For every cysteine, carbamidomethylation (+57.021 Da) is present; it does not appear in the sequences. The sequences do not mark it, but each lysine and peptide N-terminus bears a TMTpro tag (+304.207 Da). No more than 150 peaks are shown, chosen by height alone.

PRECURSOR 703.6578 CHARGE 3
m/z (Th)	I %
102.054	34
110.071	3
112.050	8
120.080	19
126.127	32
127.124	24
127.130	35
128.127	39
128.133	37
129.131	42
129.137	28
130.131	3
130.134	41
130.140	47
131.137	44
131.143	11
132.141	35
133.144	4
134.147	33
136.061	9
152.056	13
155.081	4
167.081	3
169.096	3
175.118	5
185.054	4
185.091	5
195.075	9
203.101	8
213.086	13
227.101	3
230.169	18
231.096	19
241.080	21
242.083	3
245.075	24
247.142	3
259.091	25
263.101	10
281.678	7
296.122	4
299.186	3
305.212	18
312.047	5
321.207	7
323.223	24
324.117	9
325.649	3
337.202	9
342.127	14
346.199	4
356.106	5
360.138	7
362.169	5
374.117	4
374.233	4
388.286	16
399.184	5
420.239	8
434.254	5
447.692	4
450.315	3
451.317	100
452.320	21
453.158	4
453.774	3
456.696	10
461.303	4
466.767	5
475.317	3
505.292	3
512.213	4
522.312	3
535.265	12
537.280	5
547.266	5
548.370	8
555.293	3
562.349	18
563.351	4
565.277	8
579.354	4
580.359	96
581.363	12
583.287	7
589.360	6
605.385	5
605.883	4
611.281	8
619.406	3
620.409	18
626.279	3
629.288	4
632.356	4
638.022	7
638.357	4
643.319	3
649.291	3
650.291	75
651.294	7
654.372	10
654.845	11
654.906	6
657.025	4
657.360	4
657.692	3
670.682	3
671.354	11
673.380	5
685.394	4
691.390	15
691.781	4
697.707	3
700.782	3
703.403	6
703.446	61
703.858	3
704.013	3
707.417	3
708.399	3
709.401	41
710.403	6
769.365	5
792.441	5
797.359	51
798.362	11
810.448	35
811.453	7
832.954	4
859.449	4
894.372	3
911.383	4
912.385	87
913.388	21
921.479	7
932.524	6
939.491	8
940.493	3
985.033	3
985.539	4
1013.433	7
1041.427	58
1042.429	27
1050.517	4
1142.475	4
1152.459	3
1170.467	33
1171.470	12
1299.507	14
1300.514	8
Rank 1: DDDFDEEETEEK
Probability correct: 99%
Modifications: only the fixed ones
Formula: C76[13C]14H135N15[15N]4O38
Calculated monoisotopic mass: 2107.9566 Da
Mass error: -2.4 ppm
Residues whose order the peaks leave open: none
Explained peaks: 451.317: y1 | 580.359: y2 | 912.385: b5 | 650.291: b3 | 1041.427: b6 | 797.359: b4 | 130.140: reporter | 131.137: reporter | 129.131: reporter | 709.401: y3 | 130.134: reporter | 128.127: reporter | 128.133: reporter | 132.141: reporter | 810.448: y4 | 127.130: reporter | 102.054: immonium E | 1170.467: b7 | 134.147: reporter | 126.127: reporter | 129.137: reporter | 1042.429: b6 isotope | 259.091: internal EE | 127.124: reporter | 245.075: internal DE | 241.080: internal EE-H2O | 452.320: y1 isotope | 913.388: b5 isotope | 120.080: immonium F | 231.096: internal ET | 305.212: intact tag | 562.349: y2-H2O | 691.390: y3-H2O | 342.127: internal EET-H2O | 1299.507: b8 | 213.086: internal ET-H2O | 1171.470: b7 isotope | 535.265: b2 | 581.363: y2 isotope | 798.362: b4 isotope | 131.143: reporter | 263.101: internal DF | 939.491: y5 | 420.239: b1 | 1300.514: b8 isotope | 203.101: internal ET-CO | 1013.433: a6 | 281.678: y2-H2O^2 | 811.453: y4 isotope | 651.294: b3 isotope | 921.479: y5-H2O | 360.138: internal EET | 710.403: y3 isotope | 792.441: y4-H2O | 769.365: a4 | 356.106: internal DEE-H2O | 346.199: y3-H2O^2 | 133.144: reporter | 563.351: y2-H2O isotope | 374.117: internal DEE | 1050.517: y6-H2O | 1142.475: a7 | 1152.459: b7-H2O | 242.083: internal EE-H2O isotope | 894.372: b5-H2O | 940.493: y5 isotope | 130.131: reporter

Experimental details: TMT-labelled peptides enriched for phosphopeptides (pS/pT/pY), fractionated, analysed by LC-MS with a 180 min gradient. Sample conditions: fraction: 1. The enzyme used for digestion was trypsin. Fragmentation type: HCD.